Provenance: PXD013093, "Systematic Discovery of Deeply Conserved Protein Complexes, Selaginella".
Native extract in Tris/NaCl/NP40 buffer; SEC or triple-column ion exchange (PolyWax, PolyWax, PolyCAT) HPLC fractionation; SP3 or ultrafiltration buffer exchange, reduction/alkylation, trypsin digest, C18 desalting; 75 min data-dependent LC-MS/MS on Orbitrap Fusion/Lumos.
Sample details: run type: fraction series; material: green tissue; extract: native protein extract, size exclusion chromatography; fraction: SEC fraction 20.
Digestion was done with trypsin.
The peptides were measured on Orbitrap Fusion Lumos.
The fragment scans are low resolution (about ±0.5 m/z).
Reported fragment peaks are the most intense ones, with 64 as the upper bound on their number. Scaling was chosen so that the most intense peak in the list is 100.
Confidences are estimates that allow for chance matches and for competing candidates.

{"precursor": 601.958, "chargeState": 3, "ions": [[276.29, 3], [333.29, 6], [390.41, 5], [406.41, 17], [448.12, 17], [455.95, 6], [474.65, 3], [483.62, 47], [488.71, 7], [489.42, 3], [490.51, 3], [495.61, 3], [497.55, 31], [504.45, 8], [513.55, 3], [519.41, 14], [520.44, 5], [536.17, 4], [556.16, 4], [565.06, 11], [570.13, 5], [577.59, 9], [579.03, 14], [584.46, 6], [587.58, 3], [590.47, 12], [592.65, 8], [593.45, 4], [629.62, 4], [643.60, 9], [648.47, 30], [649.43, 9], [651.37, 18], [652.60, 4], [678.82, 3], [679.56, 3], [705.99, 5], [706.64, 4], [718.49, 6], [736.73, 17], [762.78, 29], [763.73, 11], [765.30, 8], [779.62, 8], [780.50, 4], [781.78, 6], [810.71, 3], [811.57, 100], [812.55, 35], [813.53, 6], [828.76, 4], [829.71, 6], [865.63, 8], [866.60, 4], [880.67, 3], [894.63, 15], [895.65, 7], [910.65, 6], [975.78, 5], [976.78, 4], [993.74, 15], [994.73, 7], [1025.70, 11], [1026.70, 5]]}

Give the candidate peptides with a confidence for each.
FKDIFQDVYEADWK (prob. 99%)

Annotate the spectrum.
333.29,y(2)
519.41,y(4)
648.47,y(5)
811.57,y(6)
406.41,y(6)++
910.65,y(7)
455.95,y(7)++
1025.70,y(8)
513.55,y(8)++
577.59,y(9)++
765.30,y(12)++
276.29,b(2)
504.45,b(4)
779.62,b(6)
390.41,b(6)++
894.63,b(7)
448.12,b(7)++
993.74,b(8)
497.55,b(8)++
579.03,b(9)++
643.60,b(10)++
736.73,b(12)++
520.44,y(4) iso1
649.43,y(5) iso1
780.50,b(6) iso1
812.55,y(6) iso1
895.65,b(7) iso1
994.73,b(8) iso1
1026.70,y(8) iso1